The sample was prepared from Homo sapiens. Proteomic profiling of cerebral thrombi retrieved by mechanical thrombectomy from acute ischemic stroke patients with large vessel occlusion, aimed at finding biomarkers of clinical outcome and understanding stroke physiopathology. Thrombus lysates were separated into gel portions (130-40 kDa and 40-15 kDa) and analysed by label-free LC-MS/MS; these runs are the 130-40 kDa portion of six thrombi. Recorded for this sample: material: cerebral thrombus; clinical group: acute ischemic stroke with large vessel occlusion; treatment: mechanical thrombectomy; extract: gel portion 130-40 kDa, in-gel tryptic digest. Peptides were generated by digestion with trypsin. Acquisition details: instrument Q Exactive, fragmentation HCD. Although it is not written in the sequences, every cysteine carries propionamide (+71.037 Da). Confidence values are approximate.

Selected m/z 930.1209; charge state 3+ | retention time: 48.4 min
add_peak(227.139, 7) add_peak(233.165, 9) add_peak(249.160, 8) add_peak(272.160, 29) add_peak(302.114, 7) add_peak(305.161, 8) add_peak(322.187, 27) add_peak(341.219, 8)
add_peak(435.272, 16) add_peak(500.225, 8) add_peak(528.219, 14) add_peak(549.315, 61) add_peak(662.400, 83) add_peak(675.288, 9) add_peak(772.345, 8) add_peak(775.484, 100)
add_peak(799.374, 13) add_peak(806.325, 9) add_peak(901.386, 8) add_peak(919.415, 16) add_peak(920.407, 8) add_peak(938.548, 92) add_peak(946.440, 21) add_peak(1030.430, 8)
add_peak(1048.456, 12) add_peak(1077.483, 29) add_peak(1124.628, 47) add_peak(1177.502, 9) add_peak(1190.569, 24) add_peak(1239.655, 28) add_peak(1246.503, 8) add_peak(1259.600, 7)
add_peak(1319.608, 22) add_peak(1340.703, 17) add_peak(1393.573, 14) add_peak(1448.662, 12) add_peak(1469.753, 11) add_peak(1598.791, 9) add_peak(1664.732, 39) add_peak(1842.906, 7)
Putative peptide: SAIFGGEHFMLEETDWYLLNLFR
Match probability: 99%
Mods: none
Cleavages seen: 15 of 22
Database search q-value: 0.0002
Source protein: Prenylcysteine oxidase 1-like (PCYOX1L, Q8NBM8)
Taxon: Homo sapiens
Order not shown by the fragments: S1-I3, F4-H8, F22-R23
Assigned peaks: 272.160 = b3, 302.114 = int. DW, 305.161 = y2-NH3, 322.187 = y2, 341.219 = int. LLN, 435.272 = y3, 549.315 = y4, 662.400 = y5, 775.484 = y6, 799.374 = b8, 938.548 = y7, 946.440 = b9, 1077.483 = b10, 1124.628 = y8, 1190.569 = b11, 1239.655 = y9, 1319.608 = b12, 1340.703 = y10, 1448.662 = b13, 1469.753 = y11, 1598.791 = y12, 1664.732 = b15, 1842.906 = y14